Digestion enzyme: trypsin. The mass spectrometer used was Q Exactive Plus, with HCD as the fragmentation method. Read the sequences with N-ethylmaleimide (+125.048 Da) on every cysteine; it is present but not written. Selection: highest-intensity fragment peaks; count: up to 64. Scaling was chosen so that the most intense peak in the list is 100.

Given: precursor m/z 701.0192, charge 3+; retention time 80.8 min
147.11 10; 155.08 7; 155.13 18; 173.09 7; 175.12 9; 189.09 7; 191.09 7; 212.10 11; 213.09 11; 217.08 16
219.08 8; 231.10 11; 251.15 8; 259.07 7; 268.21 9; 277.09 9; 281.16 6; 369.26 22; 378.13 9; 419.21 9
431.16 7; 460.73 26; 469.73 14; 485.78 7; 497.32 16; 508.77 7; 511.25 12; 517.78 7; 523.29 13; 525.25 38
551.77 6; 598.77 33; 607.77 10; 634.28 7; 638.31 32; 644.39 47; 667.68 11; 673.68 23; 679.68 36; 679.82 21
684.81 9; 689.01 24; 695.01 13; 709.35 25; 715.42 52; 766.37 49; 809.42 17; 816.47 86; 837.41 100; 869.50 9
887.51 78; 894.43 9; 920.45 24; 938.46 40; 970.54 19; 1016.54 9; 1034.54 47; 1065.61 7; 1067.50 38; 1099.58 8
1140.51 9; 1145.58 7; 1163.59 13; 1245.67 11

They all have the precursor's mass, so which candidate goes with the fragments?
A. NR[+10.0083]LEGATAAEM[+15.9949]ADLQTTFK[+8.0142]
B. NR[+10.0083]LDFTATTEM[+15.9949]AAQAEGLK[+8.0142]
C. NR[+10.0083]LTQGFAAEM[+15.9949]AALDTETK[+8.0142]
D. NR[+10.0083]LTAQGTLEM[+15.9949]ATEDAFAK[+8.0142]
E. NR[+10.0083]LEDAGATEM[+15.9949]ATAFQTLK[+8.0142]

(E)
Matches among the b and y ions: 3 for A, 3 for B, 2 for C, 3 for D and 22 for E.

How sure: 99%
Peak assignments: 155.08 internal AT-H2O, 155.13 y_1, 173.09 internal AT, 191.09 internal M[+15.9949]A-CO, 213.09 internal TE-H2O, 219.08 internal M[+15.9949]A, 231.10 internal TE, 259.07 internal EM[+15.9949]-H2O, 268.21 y_2, 277.09 internal EM[+15.9949], 281.16 b_2, 369.26 y_3, 378.13 internal TEM[+15.9949], 419.21 b_8 2+, 460.73 b_9-H2O 2+, 469.73 b_9 2+, 485.78 y_9-CH4SO 2+, 497.32 y_4, 508.77 y_9-H2O 2+, 517.78 y_9 2+, 523.29 b_4, 525.25 b_10-H2O 2+, 598.77 b_11-H2O 2+, 607.77 b_11 2+, 634.28 b_12-H2O 2+, 638.31 b_5, 644.39 y_5, 679.68 p-CH4SO 3+, 684.81 b_13-H2O 2+, 695.01 p-H2O 3+, 709.35 b_6, 715.42 y_6, 766.37 b_7, 809.42 a_8, 816.47 y_7, 837.41 b_8, 869.50 y_8-H2O, 887.51 y_8, 920.45 b_9-H2O, 938.46 b_9, 970.54 y_9-CH4SO, 1016.54 y_9-H2O, 1034.54 y_9, 1067.50 b_10, 1099.58 y_10-CH4SO, 1145.58 y_10-H2O, 1163.59 y_10